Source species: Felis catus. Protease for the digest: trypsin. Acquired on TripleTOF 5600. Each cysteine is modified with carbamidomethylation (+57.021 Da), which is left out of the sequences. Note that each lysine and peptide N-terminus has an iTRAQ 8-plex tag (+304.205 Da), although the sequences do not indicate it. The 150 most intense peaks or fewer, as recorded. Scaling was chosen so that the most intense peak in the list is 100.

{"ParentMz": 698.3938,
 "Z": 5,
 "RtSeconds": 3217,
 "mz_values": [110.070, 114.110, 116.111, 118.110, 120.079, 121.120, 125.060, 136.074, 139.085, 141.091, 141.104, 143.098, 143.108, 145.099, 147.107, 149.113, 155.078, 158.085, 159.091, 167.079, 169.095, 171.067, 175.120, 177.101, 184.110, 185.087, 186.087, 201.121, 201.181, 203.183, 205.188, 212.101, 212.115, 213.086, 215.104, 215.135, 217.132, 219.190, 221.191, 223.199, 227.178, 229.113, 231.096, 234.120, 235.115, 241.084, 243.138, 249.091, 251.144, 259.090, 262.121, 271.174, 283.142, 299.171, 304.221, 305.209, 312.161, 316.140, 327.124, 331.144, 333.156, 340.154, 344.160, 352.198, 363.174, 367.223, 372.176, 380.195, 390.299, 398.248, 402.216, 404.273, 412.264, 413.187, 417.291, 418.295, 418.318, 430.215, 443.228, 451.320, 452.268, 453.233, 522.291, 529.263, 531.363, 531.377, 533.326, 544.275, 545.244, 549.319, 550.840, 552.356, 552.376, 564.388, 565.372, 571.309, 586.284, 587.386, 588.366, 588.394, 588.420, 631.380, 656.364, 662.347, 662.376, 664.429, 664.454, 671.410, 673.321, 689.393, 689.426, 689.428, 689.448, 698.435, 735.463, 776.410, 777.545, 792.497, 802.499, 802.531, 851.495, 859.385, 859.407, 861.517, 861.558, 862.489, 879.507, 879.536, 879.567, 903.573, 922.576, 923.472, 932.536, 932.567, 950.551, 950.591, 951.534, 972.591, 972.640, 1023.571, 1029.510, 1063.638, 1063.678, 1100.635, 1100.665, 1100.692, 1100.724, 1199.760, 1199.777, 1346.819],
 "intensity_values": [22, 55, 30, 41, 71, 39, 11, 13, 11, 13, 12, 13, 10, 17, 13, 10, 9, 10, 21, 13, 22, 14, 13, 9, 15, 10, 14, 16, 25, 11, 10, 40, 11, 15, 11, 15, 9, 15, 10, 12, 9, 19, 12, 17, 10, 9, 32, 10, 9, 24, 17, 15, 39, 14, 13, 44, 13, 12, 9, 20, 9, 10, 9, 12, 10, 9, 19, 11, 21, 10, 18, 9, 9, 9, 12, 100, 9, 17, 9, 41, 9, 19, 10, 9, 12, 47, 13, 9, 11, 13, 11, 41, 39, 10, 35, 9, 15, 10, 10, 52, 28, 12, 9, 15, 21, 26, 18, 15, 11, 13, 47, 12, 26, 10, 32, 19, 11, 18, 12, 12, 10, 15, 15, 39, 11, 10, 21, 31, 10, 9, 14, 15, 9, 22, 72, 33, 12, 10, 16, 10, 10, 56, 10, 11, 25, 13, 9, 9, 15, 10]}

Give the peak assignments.
y1+	451.320
y2+	552.376
y3+	689.426
y4+	802.499
y8+	1100.665
y8++	550.840
y9+	1199.760
y10+	1346.819
b1+	418.295
b2+	531.377
b3+	588.394
b4+	735.463
b5+	792.497
b6+	879.536
b7+	950.551
b8+	1063.638
y3-H2O+	671.410
b6-H2O+	861.517
b7-H2O+	932.567
a1+	390.299
internal-GAG	186.087
internal-GAGI	299.171
internal-ANF	333.156
internal-IHT	352.198
internal-LEE	372.176
imm. H	110.070
intact tag	305.209
reporter	114.110
reporter	116.111
reporter	118.110
reporter	121.120

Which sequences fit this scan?
IIGFGSALLEEVDPNPANFVGAGIIHTK
P(correct): 99%

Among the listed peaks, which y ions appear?
y1, y2, y3, y4, y8, y9 and y10.

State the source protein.
AP-2 complex subunit alpha (AP2A2, A0ABI7W4J1), residues 866 to 893.

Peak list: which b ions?
b1, b2, b3, b4, b5, b6, b7 and b8.